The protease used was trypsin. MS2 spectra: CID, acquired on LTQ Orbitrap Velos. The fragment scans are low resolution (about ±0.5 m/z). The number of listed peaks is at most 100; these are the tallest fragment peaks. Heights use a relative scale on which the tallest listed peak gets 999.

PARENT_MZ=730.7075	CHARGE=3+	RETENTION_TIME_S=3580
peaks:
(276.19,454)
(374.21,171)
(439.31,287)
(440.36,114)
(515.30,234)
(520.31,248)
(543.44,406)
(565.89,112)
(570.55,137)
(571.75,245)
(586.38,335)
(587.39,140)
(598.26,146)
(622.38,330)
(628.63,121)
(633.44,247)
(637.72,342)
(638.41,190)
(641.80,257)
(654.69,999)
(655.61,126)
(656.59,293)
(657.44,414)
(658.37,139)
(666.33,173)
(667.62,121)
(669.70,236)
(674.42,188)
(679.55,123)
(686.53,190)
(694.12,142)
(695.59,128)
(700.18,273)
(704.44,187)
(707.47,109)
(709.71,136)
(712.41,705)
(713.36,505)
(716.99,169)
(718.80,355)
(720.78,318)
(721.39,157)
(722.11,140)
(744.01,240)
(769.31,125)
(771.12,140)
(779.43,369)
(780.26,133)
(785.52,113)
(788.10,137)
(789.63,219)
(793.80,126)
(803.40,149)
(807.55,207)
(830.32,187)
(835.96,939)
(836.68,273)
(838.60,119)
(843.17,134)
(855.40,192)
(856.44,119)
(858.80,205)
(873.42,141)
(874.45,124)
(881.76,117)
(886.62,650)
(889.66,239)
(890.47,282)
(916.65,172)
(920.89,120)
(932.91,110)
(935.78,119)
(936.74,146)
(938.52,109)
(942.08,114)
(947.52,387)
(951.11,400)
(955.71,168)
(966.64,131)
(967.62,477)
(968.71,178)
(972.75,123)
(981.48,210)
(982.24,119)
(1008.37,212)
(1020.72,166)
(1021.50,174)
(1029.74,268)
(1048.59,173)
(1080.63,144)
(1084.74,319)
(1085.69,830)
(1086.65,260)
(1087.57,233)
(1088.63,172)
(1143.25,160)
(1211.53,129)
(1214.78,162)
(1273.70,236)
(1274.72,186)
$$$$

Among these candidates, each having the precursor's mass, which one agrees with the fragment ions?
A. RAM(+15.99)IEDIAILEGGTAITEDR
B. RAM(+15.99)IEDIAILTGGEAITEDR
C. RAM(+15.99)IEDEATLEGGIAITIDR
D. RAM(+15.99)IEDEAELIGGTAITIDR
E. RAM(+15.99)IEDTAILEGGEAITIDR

Final answer: B, RAM(+15.99)IEDIAILTGGEAITEDR. b and y ions that find a matching peak: 17 for A, 21 for B, 7 for C, 5 for D and 8 for E.

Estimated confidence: 0.98
Fragment annotation:
y4: 520.31
y5: 633.44
y6: 704.44
y8: 890.47
y9: 947.52
y10: 1048.59
y12^2: 637.72
b8: 916.65
b9: 1029.74
b11^2: 622.38
b13^2: 679.55
b14^2: 744.01
b15^2: 779.43
b16^2: 835.96
b17^2: 886.62
b18^2: 951.11